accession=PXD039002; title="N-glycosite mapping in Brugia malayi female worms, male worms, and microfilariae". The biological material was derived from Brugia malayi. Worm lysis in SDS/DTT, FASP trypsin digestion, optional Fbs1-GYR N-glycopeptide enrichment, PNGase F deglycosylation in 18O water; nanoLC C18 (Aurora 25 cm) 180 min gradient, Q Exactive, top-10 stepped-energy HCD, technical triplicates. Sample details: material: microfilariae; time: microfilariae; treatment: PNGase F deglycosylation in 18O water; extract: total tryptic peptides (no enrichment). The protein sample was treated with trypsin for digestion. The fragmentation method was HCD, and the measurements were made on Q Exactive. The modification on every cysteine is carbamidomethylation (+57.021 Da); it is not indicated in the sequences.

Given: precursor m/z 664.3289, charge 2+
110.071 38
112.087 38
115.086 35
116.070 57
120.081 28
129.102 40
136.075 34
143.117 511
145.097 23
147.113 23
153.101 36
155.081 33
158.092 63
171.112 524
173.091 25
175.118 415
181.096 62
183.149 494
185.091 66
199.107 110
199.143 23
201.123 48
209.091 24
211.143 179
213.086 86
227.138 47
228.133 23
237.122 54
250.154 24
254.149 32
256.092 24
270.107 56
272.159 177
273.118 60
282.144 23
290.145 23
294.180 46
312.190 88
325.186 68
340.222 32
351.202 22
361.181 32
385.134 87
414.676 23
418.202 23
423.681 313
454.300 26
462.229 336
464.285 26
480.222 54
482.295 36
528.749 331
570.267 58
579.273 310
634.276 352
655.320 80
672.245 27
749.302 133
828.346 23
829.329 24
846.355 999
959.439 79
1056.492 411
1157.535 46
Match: AVTPLPDGDTADR
How sure: 99%
PTMs: none
Elemental formula: C55H90N16O22
Calculated mass: 1326.6416 Da
Intensity explained: 92%
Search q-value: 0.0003
Species: Brugia malayi
Stretches of unproven order: A1-V2, G8-D9
Fragment annotation:
110.071 38 n/a
112.087 38 imm. R-17
115.086 35 n/a
116.070 57 n/a
120.081 28 n/a
129.102 40 n/a
136.075 34 n/a
143.117 511 a2
145.097 23 internal TA-28
147.113 23 n/a
153.101 36 b2-18
155.081 33 internal TA-18
158.092 63 y1-17
171.112 524 b2
173.091 25 internal TA
175.118 415 y1
181.096 62 internal TP-18
183.149 494 internal PL-28
185.091 66 internal PD-28
199.107 110 internal TP
199.143 23 n/a
201.123 48 internal VT
209.091 24 n/a
211.143 179 internal PL
213.086 86 internal PD
227.138 47 n/a
228.133 23 n/a
237.122 54 n/a
250.154 24 n/a
254.149 32 b3-18
256.092 24 n/a
270.107 56 internal PDG
272.159 177 b3
273.118 60 y2-17
282.144 23 n/a
290.145 23 y2
294.180 46 internal TPL-18
312.190 88 internal TPL
325.186 68 n/a
340.222 32 n/a
351.202 22 b4-18
361.181 32 y3
385.134 87 internal PDGD
414.676 23 y8-18^2+
418.202 23 n/a
423.681 313 y8^2+
454.300 26 a5
462.229 336 y4
464.285 26 b5-18
480.222 54 y9^2+
482.295 36 b5
528.749 331 y10^2+
570.267 58 y11-18^2+
579.273 310 y11^2+
634.276 352 y6
655.320 80 precursor-18^2+
672.245 27 n/a
749.302 133 y7
828.346 23 y8-18
829.329 24 y8-17
846.355 999 y8
959.439 79 y9
1056.492 411 y10
1157.535 46 y11